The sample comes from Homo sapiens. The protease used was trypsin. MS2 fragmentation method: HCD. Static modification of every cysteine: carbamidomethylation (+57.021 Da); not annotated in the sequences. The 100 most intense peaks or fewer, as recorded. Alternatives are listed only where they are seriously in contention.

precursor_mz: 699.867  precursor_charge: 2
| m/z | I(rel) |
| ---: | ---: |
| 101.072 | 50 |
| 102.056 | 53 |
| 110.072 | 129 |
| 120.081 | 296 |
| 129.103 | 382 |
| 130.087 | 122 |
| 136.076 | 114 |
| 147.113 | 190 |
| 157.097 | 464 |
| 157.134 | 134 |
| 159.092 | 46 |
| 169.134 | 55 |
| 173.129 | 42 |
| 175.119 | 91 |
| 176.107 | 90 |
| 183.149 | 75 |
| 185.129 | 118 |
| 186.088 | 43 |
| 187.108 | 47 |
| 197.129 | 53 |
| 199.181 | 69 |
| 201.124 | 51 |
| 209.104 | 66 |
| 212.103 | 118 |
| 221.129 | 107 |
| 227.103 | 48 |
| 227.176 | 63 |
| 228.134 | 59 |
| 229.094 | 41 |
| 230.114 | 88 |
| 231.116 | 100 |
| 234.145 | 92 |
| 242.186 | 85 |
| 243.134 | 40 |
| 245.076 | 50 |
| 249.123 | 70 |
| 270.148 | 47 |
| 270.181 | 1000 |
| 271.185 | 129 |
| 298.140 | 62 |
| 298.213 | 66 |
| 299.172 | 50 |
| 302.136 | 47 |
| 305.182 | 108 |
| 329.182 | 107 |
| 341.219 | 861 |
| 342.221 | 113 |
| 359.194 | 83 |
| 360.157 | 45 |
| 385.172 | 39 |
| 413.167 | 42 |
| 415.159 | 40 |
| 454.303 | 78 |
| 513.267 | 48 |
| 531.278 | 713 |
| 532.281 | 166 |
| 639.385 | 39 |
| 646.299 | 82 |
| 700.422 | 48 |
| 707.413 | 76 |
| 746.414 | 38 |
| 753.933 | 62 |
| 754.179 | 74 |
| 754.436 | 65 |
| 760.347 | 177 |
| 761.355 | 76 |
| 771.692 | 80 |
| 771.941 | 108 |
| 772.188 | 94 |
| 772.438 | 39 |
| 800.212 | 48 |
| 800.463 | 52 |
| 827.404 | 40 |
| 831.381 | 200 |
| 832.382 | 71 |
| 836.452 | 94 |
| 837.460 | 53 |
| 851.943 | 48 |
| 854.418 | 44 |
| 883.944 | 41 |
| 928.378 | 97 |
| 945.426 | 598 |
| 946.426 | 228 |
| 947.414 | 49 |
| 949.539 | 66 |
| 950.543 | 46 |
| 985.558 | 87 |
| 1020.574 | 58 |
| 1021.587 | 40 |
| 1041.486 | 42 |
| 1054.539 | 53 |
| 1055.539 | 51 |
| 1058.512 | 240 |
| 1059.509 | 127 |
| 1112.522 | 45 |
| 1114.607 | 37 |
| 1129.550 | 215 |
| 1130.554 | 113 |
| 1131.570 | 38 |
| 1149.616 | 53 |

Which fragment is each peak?
y1 +K = 147.113 | y2 +S = 234.145 | y3 +A = 305.182 | y5 +PE = 531.278 | y6 +D = 646.299 | y7 +N = 760.347 | y8 +A = 831.381 | y9 +N = 945.426 | y10 +I = 1058.512 | y11 +A = 1129.550 | b1 +(+43.01)-L = 157.097 | b2 +I = 270.181 | b3 +A = 341.219 | b4 +I = 454.303 | b6 +NA = 639.385 | y1-NH3 = 130.087 | y5-H2O = 513.267 | y10-NH3 = 1041.486 | y11-NH3 = 1112.522 | a1 = 129.103 | a2 = 242.186 | IA-CO internal = 157.134 | IA internal = 185.129 | NA internal = 186.088 | PE internal = 227.103 | IN internal = 228.134 | PEA internal = 298.140 | IAI internal = 298.213 | AIN internal = 299.172 | PEAS internal = 385.172 | DPEA internal = 413.167 | NAND internal = 415.159 | E immonium = 102.056 | b2 M+1 = 271.185 | b3 M+1 = 342.221 | y5 M+1 = 532.281 | y7 M+1 = 761.355 | y8 M+1 = 832.382 | y9 M+1 = 946.426 | y10 M+1 = 1059.509 | y11 M+1 = 1130.554

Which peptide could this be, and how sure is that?
  (+43.01)-LIAINANDPEASK - firm, 99%

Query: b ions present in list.
b1, b2, b3, b4 and b6.

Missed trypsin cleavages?
No missed cleavages.